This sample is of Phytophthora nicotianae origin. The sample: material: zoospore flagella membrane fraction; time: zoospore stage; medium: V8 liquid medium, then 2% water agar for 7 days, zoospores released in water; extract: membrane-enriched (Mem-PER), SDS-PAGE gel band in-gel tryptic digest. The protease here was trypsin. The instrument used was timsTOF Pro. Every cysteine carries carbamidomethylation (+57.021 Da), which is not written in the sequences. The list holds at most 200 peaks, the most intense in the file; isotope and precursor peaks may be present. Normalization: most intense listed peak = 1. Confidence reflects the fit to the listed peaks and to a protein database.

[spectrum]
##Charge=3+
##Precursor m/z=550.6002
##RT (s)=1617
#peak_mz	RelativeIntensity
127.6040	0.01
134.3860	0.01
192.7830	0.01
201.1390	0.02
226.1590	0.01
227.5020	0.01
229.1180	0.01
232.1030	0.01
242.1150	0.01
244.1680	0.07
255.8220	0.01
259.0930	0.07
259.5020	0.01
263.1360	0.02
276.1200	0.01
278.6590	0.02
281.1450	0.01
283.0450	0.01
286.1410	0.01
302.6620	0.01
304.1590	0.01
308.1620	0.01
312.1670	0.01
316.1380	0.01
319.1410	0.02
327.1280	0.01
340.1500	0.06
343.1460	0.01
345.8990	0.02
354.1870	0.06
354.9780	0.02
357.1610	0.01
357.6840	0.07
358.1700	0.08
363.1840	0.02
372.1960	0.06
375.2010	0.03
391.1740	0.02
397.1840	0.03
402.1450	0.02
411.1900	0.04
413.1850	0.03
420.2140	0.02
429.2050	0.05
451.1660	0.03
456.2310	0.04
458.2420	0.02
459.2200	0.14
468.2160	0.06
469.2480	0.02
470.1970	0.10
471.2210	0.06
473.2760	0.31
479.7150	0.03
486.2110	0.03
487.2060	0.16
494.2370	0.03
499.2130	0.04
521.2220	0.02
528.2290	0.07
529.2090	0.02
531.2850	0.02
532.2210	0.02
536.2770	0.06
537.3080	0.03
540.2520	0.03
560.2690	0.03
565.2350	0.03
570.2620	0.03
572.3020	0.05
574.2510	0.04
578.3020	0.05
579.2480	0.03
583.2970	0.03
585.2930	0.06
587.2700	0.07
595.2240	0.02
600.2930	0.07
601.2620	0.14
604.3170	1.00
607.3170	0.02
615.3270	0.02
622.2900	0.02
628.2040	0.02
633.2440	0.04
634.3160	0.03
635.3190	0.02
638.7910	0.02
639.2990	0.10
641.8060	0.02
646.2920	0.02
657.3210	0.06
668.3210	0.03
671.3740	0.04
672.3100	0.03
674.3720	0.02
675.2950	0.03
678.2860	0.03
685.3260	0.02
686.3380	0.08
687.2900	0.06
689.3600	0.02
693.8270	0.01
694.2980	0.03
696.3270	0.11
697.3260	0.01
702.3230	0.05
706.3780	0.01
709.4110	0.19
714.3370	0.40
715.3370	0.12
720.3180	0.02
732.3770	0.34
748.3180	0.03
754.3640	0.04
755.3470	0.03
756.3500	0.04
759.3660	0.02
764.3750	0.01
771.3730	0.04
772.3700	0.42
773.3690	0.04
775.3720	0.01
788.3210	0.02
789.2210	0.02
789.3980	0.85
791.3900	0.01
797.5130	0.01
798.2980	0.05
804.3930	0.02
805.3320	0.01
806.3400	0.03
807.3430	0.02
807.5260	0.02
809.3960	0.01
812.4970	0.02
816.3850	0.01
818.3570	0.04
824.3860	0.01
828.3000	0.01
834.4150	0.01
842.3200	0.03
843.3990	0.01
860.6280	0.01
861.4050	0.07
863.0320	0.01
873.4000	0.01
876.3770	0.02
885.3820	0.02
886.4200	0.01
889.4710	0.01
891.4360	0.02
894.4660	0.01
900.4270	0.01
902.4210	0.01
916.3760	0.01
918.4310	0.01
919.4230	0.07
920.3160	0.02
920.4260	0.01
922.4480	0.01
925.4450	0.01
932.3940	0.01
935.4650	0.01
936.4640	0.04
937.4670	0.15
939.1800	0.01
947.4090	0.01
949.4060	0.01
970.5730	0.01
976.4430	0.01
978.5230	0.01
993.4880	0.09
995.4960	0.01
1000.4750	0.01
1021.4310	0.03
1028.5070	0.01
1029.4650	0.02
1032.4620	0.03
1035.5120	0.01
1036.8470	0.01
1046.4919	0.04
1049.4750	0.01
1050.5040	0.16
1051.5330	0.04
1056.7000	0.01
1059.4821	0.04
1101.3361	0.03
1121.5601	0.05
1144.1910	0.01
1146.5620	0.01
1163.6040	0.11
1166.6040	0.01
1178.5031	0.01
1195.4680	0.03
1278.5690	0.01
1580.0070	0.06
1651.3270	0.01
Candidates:
1. EVEEIGGFGQMTQPK - 99%
Mods: none; Molecular formula: C71H112N18O25S; Cleavages seen: 11 of 14; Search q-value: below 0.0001; Neutral mass: 1648.779 Da
Labelled peaks:
- 244.1680: y2
- 473.2760: y4
- 604.3170: y5
- 302.6620: y5^2
- 732.3770: y6
- 789.3980: y7
- 936.4640: y8
- 993.4880: y9
- 1050.5040: y10
- 1163.6040: y11
- 229.1180: b2
- 487.2060: b4
- 600.2930: b5
- 657.3210: b6
- 714.3370: b7
- 861.4050: b8
- 918.4310: b9
- 1046.4919: b10
- 1278.5690: b12
- 226.1590: y2-H2O
- 357.6840: y6-H2O^2
- 772.3700: y7-NH3
- 1146.5620: y11-NH3
- 340.1500: b3-H2O
- 639.2990: b6-H2O
- 696.3270: b7-H2O
- 843.3990: b8-H2O
- 900.4270: b9-H2O
- 1029.4650: b10-NH3
- 686.3380: a7
- 259.0930: int. EE
- 319.1410: int. GGFG
- 429.2050: int. EEIG
- 697.3260: b7-H2O iso1
- 715.3370: b7 iso1
- 773.3690: y7-NH3 iso1